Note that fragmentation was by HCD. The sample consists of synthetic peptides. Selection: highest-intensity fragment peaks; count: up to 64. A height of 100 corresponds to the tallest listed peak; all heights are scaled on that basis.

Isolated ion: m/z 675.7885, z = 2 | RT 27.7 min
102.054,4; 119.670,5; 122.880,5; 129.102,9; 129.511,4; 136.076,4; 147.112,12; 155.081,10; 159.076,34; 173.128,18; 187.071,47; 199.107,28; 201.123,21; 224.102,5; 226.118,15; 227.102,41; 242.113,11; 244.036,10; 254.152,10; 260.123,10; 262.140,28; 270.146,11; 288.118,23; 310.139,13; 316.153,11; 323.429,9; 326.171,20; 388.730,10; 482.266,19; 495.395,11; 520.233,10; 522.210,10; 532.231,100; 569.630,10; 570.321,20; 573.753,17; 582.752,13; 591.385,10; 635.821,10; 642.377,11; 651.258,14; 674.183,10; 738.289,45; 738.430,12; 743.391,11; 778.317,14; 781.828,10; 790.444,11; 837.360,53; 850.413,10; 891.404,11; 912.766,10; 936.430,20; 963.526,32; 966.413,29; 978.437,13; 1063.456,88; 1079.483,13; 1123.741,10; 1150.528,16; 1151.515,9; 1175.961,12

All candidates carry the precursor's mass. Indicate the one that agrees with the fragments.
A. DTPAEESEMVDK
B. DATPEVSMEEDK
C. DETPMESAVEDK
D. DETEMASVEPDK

Chosen: B (DATPEVSMEEDK). Matched b and y fragment ions: 4 for A, 12 for B, 2 for C and 2 for D.

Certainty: almost certain
Fragment annotation: 147.112 (y1), 262.140 (y2), 520.233 (y4), 651.258 (y5), 738.289 (y6), 837.360 (y7), 966.413 (y8), 1063.456 (y9), 532.231 (y9++), 582.752 (y10++), 187.071 (b2), 288.118 (b3), 129.102 (y1-H2O), 573.753 (y10-H2O++), 159.076 (a2), 260.123 (a3), 199.107 (int. TP), 227.102 (int. PE), 270.146 (int. ATP), 326.171 (int. PEV), 102.054 (E immonium)